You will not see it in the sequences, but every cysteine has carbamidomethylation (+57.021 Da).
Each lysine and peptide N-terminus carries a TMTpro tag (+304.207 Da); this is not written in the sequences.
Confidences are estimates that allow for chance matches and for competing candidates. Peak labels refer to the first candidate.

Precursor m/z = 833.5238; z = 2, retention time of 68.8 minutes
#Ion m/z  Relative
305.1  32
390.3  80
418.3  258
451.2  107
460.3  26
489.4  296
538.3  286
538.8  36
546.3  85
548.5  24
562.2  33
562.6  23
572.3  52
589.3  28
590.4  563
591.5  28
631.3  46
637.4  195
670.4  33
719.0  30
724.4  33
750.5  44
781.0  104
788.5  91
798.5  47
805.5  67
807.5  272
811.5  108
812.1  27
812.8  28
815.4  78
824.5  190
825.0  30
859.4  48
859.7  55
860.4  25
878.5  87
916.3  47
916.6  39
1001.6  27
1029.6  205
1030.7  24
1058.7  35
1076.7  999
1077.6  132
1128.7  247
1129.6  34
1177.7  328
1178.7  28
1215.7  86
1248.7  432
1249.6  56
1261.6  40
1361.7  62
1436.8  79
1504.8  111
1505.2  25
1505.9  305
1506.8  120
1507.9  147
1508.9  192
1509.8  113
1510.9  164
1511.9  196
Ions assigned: 451.2 [y1]; 538.3 [y2]; 637.4 [y3]; 750.5 [y4]; 807.5 [y5]; 878.5 [y6]; 1076.7 [y8]; 538.8 [y8^2+]; 1177.7 [y9]; 589.3 [y9^2+]; 1248.7 [y10]; 418.3 [b1]; 489.4 [b2]; 590.4 [b3]; 788.5 [b5]; 859.4 [b6]; 916.6 [b7]; 1029.6 [b8]; 1128.7 [b9]; 1215.7 [b10]; 1058.7 [y8-18]; 572.3 [b3-18]; 670.4 [b4-17]; 390.3 [a1]; 562.2 [a3]; 1001.6 [a8]; 824.5 [prec-18^2+]; 591.5 [b3 13C]; 1030.7 [b8 13C]; 1077.6 [y8 13C]; 1129.6 [b9 13C]; 1178.7 [y9 13C]; 1249.6 [y10 13C]
Best candidate: LATPTAGIVSK
Confidence: 0.99
Modifications: only the fixed ones; Theoretical neutral mass: 1665.0322 Da; Backbone bonds with an ion: 9 of 10; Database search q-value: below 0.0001; Species: Streptomyces formicae; Neutral mass: 1665.033 Da; Order not fixed by the main ion series: P4-T5

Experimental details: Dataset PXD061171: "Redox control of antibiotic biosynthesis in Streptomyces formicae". Source species: Streptomyces formicae. The proteins had been digested by trypsin. The fragmentation method was CID, and the measurements were made on Orbitrap Eclipse. Fragment m/z values are accurate only to about 0.5.